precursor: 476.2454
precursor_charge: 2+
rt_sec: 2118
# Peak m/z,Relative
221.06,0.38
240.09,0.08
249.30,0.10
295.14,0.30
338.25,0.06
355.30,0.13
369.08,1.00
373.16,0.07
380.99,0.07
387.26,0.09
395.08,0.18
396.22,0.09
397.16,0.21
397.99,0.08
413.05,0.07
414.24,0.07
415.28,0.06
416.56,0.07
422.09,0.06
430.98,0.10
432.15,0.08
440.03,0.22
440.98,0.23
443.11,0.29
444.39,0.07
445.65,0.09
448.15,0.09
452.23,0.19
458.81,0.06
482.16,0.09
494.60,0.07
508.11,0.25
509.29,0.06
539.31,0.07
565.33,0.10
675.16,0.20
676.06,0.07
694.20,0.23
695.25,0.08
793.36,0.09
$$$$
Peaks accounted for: 369.08 b4-H2O, 387.26 b4, 395.08 y3, 452.23 y4, 482.16 b5-H2O, 539.31 b6-H2O, 565.33 y5
Possible peptides: {"DTVALGYGR": 0.80}
Observed mass: 950.476 Da

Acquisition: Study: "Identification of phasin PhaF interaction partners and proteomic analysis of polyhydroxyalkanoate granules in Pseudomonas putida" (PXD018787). The biological material was derived from Pseudomonas putida KT2440. The sample: strain: KT2440; material: PHA granules; medium: M63 nitrogen-limited minimal medium with 15 mM sodium octanoate; time: 24 hours; extract: glycerol gradient granule isolation. Digested with trypsin. Peptides were fragmented with CID and the spectra were recorded on LTQ Orbitrap Velos. Fragment tolerance: 0.5 m/z.